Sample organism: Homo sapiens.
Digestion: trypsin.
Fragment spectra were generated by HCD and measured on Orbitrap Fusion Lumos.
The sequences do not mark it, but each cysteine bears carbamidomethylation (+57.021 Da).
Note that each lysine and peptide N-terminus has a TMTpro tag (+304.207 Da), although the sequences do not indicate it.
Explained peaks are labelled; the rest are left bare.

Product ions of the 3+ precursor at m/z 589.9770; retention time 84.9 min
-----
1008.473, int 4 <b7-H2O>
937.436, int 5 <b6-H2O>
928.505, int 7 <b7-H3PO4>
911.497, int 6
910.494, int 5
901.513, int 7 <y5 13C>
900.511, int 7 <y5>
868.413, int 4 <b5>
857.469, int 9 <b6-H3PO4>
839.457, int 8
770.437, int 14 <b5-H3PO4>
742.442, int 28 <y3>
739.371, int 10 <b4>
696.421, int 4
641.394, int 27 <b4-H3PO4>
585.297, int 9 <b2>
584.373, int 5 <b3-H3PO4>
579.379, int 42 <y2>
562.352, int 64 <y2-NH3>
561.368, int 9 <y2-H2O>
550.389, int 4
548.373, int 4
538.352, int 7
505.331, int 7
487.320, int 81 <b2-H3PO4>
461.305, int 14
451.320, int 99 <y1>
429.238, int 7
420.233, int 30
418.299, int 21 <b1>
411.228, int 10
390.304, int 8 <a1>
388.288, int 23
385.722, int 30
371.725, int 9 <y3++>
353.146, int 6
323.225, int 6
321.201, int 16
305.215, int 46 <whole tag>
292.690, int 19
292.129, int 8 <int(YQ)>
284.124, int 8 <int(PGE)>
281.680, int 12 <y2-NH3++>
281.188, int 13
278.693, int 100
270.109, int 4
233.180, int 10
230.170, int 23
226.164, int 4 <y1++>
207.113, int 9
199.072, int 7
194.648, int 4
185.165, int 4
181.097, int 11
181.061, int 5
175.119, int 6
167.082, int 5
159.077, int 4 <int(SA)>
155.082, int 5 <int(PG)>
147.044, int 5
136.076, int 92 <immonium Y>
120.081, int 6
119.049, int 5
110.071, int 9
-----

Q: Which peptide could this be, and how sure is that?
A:
1. LS[+79.9663]PGESAYQK | almost certain

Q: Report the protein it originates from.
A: Phostensin (PPP1R18, Q6NYC8), residues 223 to 232.

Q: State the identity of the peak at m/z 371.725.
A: The annotation at m/z 371.725 is y3++, which stands for the last 3 residues (YQK), charge 2+.

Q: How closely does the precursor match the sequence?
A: The deviation from the calculated m/z of 589.9773 is -0.5 ppm.